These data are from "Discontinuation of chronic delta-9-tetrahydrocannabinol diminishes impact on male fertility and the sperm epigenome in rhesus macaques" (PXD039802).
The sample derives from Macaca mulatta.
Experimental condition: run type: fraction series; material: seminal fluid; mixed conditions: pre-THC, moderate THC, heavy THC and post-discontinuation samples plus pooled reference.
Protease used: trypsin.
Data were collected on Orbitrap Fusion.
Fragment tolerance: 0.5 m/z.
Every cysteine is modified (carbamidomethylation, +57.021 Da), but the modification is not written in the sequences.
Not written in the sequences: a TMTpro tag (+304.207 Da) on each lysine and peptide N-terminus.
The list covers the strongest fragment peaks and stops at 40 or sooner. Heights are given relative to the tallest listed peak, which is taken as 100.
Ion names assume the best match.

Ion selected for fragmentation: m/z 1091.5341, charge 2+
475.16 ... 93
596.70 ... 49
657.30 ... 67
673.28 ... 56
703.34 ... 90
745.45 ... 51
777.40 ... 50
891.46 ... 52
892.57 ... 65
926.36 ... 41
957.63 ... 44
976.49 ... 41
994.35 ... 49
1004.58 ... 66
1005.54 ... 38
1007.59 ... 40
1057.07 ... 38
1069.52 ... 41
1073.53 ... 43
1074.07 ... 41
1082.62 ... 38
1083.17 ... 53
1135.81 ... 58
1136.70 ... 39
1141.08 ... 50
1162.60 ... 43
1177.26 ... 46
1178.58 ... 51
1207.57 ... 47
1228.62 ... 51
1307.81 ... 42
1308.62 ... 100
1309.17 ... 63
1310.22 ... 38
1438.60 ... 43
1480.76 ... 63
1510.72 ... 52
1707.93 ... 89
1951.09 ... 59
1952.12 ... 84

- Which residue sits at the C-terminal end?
  Arginine [R].

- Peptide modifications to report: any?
  Nope.

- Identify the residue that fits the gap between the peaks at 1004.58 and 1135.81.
  The gap comes to 131.23. The residue that fits is methionine (M), residue mass 131.04.

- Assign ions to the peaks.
  y4 at 475.16, y6 at 703.34, y9 at 976.49, y11 at 1178.58, b4 at 777.40, b5 at 891.46, b6 at 1004.58, b7 at 1135.81, b9 at 1307.81, b13 at 1707.93, b15 at 1951.09, precursor-18^2 at 1082.62, b6+i at 1005.54, b7+i at 1136.70, b15+i at 1952.12

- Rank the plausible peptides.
  EITENLMATGDLDQDGR
Estimated probability: 99%
Alternative assignments: n/a

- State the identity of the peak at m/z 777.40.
  At m/z 777.40: b4, corresponding to the first 4 residues (EITE), charge 1+.

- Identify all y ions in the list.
  y4, y6, y9 and y11.